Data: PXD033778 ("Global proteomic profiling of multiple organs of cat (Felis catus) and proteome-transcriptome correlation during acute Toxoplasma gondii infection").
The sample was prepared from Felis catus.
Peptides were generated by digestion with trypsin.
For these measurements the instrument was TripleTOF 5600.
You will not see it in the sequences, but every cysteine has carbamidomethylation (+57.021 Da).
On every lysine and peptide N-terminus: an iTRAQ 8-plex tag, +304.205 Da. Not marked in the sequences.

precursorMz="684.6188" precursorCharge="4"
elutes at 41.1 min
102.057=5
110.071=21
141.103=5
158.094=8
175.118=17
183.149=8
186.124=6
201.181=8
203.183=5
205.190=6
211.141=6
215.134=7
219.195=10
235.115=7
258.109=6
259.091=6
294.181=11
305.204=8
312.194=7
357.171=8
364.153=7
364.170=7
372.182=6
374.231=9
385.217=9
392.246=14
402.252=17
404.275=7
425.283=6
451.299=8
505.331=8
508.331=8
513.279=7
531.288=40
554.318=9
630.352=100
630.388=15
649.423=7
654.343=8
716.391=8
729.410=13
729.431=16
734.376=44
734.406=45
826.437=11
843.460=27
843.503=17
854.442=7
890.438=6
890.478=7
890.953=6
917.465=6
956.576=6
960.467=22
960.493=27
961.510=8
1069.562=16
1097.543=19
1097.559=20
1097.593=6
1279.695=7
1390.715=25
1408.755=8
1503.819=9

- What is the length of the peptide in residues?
  Peptide length = 21 residues.

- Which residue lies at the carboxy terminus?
  R (arginine).

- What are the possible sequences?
  SINDPEHPLTLEELNVVEQVR
Assignment confidence: 0.99

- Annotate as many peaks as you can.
  175.118: y1 +R, 402.252: y3 +QV, 531.288: y4 +E, 630.352: y5 +V, 729.431: y6 +V, 843.460: y7 +N, 392.246: b1 +S, 505.331: b2 +I, 734.406: b4 +ND, 960.493: b6 +PE, 1097.559: b7 +H, 654.343: b9^2 +PL, 1408.755: b10 +T, 158.094: y1-17, 385.217: y3-17, 513.279: y4-18, 826.437: y7-17, 716.391: b4-18, 1390.715: b10-18, 1503.819: b11-18, 1069.562: a7, 258.109: int. EQ, 294.181: int. PLT-18, 312.194: int. PLT, 554.318: int. PLTLE, 102.057: Imm-E, 110.071: Imm-H

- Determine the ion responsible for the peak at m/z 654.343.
  At m/z 654.343 the ion is b9^2, which denotes the first 9 residues (SINDPEHPL), charge 2+.

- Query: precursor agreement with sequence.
  Referenced to the computed m/z of 684.6184, the error is +0.6 ppm.

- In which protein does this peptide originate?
  Cytosolic iron-sulfur assembly component 2B (CIAO2B, A0ABI7W7U1), residues 52 to 72.